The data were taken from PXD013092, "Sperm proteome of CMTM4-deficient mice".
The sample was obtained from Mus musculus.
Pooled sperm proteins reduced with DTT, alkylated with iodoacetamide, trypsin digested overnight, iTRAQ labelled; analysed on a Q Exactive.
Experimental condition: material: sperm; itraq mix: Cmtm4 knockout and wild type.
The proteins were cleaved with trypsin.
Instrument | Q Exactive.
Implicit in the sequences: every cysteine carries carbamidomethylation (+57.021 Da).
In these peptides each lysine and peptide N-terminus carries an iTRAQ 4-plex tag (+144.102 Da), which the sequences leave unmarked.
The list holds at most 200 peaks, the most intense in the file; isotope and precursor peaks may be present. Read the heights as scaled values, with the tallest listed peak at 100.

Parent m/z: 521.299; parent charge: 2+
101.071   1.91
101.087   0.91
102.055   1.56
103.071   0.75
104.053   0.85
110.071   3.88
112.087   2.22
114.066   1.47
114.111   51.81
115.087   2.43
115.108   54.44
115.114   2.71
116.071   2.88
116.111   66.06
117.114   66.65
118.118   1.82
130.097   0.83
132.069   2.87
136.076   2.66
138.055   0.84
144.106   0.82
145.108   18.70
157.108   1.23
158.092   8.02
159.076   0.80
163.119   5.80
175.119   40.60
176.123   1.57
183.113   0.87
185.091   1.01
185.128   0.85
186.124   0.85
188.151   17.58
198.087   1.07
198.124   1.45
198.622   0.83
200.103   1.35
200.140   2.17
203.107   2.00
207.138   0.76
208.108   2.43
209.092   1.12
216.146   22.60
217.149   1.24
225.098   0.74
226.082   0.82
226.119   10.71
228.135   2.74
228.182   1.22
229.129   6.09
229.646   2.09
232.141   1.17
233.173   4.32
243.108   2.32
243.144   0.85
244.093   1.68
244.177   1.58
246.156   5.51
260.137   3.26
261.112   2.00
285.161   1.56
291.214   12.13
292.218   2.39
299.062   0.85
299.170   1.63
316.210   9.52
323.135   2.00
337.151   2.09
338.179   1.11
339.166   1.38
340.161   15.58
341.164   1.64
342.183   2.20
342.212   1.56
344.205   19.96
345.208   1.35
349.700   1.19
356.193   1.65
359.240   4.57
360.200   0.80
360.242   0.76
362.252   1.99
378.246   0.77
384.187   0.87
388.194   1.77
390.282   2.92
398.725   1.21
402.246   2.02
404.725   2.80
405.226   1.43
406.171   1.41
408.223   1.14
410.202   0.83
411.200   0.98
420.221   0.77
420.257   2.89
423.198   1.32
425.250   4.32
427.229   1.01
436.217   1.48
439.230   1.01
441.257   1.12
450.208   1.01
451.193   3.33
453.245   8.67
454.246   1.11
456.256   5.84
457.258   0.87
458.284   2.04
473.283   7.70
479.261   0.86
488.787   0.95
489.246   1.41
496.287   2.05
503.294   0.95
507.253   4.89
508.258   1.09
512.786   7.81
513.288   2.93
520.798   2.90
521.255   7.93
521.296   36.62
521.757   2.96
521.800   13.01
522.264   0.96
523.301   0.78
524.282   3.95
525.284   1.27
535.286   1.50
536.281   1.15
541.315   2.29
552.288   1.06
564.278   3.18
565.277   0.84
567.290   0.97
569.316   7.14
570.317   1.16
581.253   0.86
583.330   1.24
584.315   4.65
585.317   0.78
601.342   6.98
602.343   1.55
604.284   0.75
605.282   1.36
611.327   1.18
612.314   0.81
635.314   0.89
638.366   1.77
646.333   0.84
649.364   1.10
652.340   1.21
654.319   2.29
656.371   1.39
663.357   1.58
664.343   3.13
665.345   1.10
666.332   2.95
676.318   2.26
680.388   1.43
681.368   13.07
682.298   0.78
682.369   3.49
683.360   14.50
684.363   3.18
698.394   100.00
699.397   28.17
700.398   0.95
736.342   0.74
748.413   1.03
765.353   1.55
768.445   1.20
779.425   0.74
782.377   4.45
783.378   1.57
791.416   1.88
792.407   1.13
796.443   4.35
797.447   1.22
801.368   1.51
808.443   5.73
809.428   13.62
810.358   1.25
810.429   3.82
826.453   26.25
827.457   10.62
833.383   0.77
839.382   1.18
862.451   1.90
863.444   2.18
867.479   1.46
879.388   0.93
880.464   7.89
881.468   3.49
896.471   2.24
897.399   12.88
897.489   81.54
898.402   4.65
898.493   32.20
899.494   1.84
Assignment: AQPQNLAR (99%)
PTMs: only the fixed ones
Molecular formula: C41[13C]3H76N15[15N]O13
Backbone bonds with an ion: 7 of 7
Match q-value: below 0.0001
From protein: UBX domain-containing protein 6 (Ubxn6, Q99PL6)
Residues: 248-255
Neutral mass: 1040.583 Da
Fragment ions:
* 175.119 = y1
* 246.156 = y2
* 359.240 = y3
* 473.283 = y4
* 601.342 = y5
* 698.394 = y6
* 349.700 = y6^2
* 826.453 = y7
* 216.146 = b1
* 344.205 = b2
* 441.257 = b3
* 569.316 = b4
* 683.360 = b5
* 796.443 = b6
* 867.479 = b7
* 157.108 = y1-H2O
* 158.092 = y1-NH3
* 229.129 = y2-NH3
* 342.212 = y3-NH3
* 456.256 = y4-NH3
* 584.315 = y5-NH3
* 681.368 = y6-NH3
* 809.428 = y7-NH3
* 552.288 = b4-NH3
* 666.332 = b5-NH3
* 188.151 = a1
* 316.210 = a2
* 768.445 = a6
* 512.786 = precursor-NH3^2
* 521.296 = precursor^2
* 185.128 = internal LA
* 198.124 = internal QP-CO
* 200.140 = internal NL-CO
* 226.119 = internal QP
* 228.135 = internal NL
* 243.108 = internal QN
* 299.170 = internal NLA
* 340.161 = internal PQN
* 356.193 = internal QNL
* 427.229 = internal QNLA
* 453.245 = internal PQNL
* 524.282 = internal PQNLA
* 101.071 = immonium Q
* 112.087 = immonium R-NH3
* 145.108 = intact tag
* 114.111 = reporter
* 115.108 = reporter
* 115.114 = reporter
* 116.111 = reporter
* 117.114 = reporter
* 118.118 = reporter iso1
* 176.123 = y1 iso1
* 217.149 = b1 iso1
* 341.164 = internal PQN iso1
* 345.208 = b2 iso1
* 360.242 = y3 iso1
* 454.246 = internal PQNL iso1
* 457.258 = y4-NH3 iso1
* 513.288 = precursor-NH3^2 iso1
* 521.800 = precursor^2 iso1
* 525.284 = internal PQNLA iso1
* 570.317 = b4 iso1
* 585.317 = y5-NH3 iso1
* 602.343 = y5 iso1
* 682.369 = y6-NH3 iso1
* 684.363 = b5 iso1
* 699.397 = y6 iso1
* 700.398 = y6 iso2
* 797.447 = b6 iso1
* 810.429 = y7-NH3 iso1
* 827.457 = y7 iso1